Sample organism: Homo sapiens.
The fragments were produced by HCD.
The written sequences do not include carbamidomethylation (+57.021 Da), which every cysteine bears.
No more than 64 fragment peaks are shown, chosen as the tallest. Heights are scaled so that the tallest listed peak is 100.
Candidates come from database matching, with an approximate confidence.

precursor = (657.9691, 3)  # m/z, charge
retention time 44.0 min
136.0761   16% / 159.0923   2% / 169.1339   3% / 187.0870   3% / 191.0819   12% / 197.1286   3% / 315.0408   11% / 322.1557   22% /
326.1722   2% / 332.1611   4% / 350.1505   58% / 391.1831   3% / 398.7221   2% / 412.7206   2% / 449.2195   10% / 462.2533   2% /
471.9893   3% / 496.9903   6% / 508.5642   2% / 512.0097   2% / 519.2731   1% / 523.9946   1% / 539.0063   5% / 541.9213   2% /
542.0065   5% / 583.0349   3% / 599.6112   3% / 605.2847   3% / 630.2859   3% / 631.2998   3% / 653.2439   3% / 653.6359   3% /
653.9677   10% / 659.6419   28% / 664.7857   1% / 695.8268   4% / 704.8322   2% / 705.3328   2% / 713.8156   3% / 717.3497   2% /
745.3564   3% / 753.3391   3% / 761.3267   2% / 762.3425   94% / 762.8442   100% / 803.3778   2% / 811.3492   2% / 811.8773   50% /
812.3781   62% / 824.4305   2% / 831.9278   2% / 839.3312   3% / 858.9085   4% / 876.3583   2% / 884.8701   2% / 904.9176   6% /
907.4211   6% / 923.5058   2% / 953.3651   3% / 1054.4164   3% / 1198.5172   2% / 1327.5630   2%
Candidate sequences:
#1 YWVPVEYEEEEKKED 99%
PTMs: none
Theoretical neutral mass: 1970.8786 Da
Precursor mass error: +3.5 ppm
Precursor neutral mass: 1970.885 Da
Explained peaks: 762.8442 [y12²⁺ 13C], 762.3425 [y12²⁺], 812.3781 [y13²⁺ 13C], 350.1505 [b2], 811.8773 [y13²⁺], 322.1557 [a2], 136.0761 [imm. Y], 449.2195 [b3], 904.9176 [y14²⁺], 197.1286 [int VP], 169.1339 [int VP-CO], 753.3391 [y12-H2O²⁺], 631.2998 [y5-NH3], 187.0870 [y3-H2O²⁺], 391.1831 [y3], 713.8156 [y11²⁺], 1327.5630 [y10], 508.5642 [y12³⁺], 326.1722 [int PVE], 159.0923 [imm. W], 1198.5172 [y9], 519.2731 [y4]